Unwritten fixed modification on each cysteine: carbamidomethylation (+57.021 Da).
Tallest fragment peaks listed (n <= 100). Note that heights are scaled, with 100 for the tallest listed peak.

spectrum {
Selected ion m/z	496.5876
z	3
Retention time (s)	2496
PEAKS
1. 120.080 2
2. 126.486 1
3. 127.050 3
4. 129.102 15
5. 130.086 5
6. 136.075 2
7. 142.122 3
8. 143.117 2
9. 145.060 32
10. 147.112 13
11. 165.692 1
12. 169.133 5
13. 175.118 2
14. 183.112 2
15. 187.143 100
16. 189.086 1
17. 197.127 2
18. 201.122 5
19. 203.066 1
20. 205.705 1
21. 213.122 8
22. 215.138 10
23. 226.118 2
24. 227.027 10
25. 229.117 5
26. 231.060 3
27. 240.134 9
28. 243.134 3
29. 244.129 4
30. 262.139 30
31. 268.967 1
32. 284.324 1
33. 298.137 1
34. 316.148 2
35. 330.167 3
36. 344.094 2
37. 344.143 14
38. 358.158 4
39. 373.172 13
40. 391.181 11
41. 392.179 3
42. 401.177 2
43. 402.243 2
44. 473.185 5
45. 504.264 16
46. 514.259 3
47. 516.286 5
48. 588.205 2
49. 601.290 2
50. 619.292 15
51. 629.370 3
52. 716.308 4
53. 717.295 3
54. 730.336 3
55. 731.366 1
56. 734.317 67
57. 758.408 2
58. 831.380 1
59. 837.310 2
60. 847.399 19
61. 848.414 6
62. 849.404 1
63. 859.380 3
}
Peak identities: 175.118 is y1+ +R; 402.243 is y3+ +NL; 516.286 is y4+ +N; 629.370 is y5+ +I; 758.408 is y6+ +E; 401.177 is b3+ +RDE; 514.259 is b4+ +L; 601.290 is b5+ +S; 730.336 is b6+ +E; 859.380 is b7+ +E; 831.380 is a7+
Rank 1: RDELSEEINNLR
Confidence in the match: good
Modifications: none | Chemical formula: C60H102N20O24 | Theoretical neutral mass: 1486.7376 Da | Mass error: +2.3 ppm | Share of listed intensity explained: 5% | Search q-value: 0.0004 | Stretches of unproven order: R1-E3, N10-L11

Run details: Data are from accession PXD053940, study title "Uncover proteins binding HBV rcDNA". Sample source (organism): Homo sapiens. Conditions of this sample: strain: HepG2-NTCP-K7; material: cell extract; time: 5 min; extract: streptavidin bead pull-down, urea elution. Proteolytic enzyme: trypsin. The peptide ions were fragmented by HCD; the mass spectrometer was Orbitrap Exploris 480.